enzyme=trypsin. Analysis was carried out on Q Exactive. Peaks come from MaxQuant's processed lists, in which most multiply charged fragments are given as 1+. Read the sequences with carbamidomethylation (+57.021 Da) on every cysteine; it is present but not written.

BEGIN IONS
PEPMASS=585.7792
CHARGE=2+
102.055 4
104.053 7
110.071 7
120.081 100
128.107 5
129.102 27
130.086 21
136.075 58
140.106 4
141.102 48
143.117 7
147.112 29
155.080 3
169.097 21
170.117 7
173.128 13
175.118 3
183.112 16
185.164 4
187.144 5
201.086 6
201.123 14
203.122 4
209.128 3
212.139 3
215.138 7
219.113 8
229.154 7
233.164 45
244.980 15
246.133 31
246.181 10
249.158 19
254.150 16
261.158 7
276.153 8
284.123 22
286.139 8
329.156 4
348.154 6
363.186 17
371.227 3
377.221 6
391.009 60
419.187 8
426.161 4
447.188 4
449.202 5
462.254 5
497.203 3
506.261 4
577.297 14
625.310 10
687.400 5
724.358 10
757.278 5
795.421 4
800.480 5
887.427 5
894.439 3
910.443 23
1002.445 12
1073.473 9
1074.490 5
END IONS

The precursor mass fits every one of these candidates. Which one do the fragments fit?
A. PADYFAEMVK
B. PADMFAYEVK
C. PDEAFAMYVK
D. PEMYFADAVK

PADYFAEMVK, option A. b and y ions matched to peaks: 11 for A, 6 for B, 2 for C and 2 for D.

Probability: 99%
Assigned peaks: 147.11 -> y1, 246.18 -> y2, 377.22 -> y3, 506.26 -> y4, 577.30 -> y5, 724.36 -> y6, 887.43 -> y7, 1002.45 -> y8, 169.10 -> b2, 284.12 -> b3, 447.19 -> b4, 129.10 -> y1-H2O, 130.09 -> y1-NH3, 229.15 -> y2-NH3, 141.10 -> a2, 419.19 -> a4, 201.09 -> internal AE, 219.11 -> internal FA, 348.15 -> internal FAE, 426.16 -> internal DYF, 497.20 -> internal ADYF, 102.06 -> E immonium, 104.05 -> M immonium, 120.08 -> F immonium, 136.08 -> Y immonium